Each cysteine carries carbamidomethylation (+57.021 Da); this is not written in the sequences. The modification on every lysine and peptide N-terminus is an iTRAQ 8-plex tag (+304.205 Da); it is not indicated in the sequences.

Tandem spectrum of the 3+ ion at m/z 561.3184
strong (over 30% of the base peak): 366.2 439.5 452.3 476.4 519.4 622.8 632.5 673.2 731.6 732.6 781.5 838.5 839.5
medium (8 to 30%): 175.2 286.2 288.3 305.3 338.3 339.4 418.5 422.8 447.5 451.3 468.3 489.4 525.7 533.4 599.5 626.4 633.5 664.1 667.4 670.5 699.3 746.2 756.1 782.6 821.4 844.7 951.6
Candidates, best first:
1. DVIVIGNDITYR (confidence 99%)
Chemical formula: C68[13C]7H124N19[15N]O23
Calculated monoisotopic mass: 1680.9353 Da
Precursor error: -1.2 ppm
Intensity explained: 60%
Source protein: Acetyl-CoA carboxylase 1 (Acaca, P11497)
Residues: 1675-1686
Order not shown by the fragments: D1-V2, D8-I9
Ion assignments: 175.2: y1, 338.3: y2, 439.5: y3, 451.3: b6^2, 476.4: y8^2, 519.4: b2, 525.7: y9^2, 622.8: b9^2, 632.5: b3, 633.5: b3 isotope, 664.1: b10-H2O^2, 667.4: y5, 673.2: b10^2, 731.6: b4, 732.6: b4 isotope, 781.5: y6, 782.6: y6 isotope, 838.5: y7, 844.7: b5, 951.6: y8

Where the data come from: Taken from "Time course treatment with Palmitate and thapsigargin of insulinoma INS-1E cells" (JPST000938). The sample analysed here came from Rattus rattus. Experimental condition: material: INS-1E insulinoma cells; strain: INS-1E. Enzymatic digestion was performed using trypsin. The fragmentation method was CID, and the measurements were made on LTQ Orbitrap Velos. The fragment scans are low resolution (about ±0.5 m/z).